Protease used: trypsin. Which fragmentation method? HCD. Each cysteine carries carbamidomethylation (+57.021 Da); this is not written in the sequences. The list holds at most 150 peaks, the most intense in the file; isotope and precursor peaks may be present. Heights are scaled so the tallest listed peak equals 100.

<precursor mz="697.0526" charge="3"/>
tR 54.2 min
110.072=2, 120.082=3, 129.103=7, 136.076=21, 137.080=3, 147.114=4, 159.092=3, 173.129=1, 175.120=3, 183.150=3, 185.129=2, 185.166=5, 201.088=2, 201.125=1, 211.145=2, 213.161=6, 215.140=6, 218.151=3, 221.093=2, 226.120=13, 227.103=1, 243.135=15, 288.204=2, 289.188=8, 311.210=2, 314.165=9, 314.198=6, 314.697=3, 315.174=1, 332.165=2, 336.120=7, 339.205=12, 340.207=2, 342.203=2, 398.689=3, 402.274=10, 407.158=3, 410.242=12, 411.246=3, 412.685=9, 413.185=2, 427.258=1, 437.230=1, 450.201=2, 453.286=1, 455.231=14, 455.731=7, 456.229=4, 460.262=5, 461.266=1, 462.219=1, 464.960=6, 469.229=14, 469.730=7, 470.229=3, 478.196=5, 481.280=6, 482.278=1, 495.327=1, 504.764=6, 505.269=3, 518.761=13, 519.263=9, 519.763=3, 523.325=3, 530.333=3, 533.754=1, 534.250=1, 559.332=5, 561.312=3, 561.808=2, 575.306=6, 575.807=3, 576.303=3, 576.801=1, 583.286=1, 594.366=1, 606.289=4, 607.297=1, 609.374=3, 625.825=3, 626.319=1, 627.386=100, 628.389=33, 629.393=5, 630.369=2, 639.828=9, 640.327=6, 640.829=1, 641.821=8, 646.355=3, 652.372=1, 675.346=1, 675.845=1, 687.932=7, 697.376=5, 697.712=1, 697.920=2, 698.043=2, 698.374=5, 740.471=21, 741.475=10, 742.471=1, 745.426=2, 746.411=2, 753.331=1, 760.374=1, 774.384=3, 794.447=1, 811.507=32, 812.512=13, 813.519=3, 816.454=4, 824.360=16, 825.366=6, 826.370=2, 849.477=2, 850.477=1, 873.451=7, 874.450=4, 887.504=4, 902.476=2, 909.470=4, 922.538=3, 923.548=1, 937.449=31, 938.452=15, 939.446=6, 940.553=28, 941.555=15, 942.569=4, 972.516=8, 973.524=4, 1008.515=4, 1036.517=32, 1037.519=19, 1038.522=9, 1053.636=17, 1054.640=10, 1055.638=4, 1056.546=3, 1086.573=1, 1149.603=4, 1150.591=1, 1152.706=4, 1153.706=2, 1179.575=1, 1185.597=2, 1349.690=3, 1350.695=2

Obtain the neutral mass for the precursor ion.
2088.136 Da, found by subtracting 1.00728 from the m/z and multiplying the difference by 3.

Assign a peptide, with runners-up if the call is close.
YGDAAKM[Oxidation]ALVLEALPQIAAK (confidence 99%)

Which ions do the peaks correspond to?
129.103 y1-H2O, 136.076 Imm-Y, 137.080 Imm-Y iso1, 147.114 y1, 183.150 LP-CO internal, 185.129 AL internal, 185.166 LV-CO internal, 201.088 EA internal, 201.125 y2-NH3, 211.145 LP internal, 213.161 LV internal, 215.140 LE-CO internal, 218.151 y2, 221.093 b2, 226.120 PQ internal, 243.135 LE internal, 289.188 y3, 314.198 y6++, 314.697 y6++ iso1, 332.165 M[Oxidation]AL internal, 336.120 b3, 339.205 LPQ internal, 340.207 LPQ internal iso1, 342.203 VLE internal, 402.274 y4, 407.158 b4, 410.242 ALPQ internal, 411.246 ALPQ internal iso1, 412.685 b8++, 413.185 b8++ iso1, 427.258 LEAL internal, 450.201 a5, 460.262 KM[Oxidation]AL internal, 461.266 KM[Oxidation]AL internal iso1, 469.229 b9++, 469.730 b9++ iso1, 470.229 b9++ iso2, 478.196 b5, 481.280 PQIAA internal, 518.761 b10++, 519.263 b10++ iso1, 519.763 b10++ iso2, 530.333 y5, 575.306 b11++, 575.807 b11++ iso1, 606.289 b6, 607.297 b6 iso1, 627.386 y6, 628.389 y6 iso1, 629.393 y6 iso2, 639.828 b12++, 640.327 b12++ iso1, 640.829 b12++ iso2, 675.346 b13++, 675.845 b13++ iso1, 740.471 y7, 741.475 y7 iso1, 753.331 b7, 811.507 y8, 812.512 y8 iso1, 813.519 y8 iso2, 824.360 b8, 825.366 b8 iso1, 826.370 b8 iso2, 873.451 b9-CH4SO, 874.450 b9-CH4SO iso1, 922.538 y9-H2O, 923.548 y9-H2O iso1, 937.449 b9, 938.452 b9 iso1, 940.553 y9, 941.555 y9 iso1, 972.516 b10-CH4SO, 973.524 b10-CH4SO iso1, 1036.517 b10, 1037.519 b10 iso1, 1038.522 b10 iso2, 1053.636 y10, 1054.640 y10 iso1, 1055.638 y10 iso2, 1149.603 b11, 1152.706 y11, 1153.706 y11 iso1, 1349.690 b13, 1350.695 b13 iso1

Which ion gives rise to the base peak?
Ion y6 is the peak at m/z 627.386: the last 6 residues (PQIAAK), charge 1+.

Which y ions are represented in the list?
y1, y2, y3, y4, y5, y6, y7, y8, y9, y10 and y11.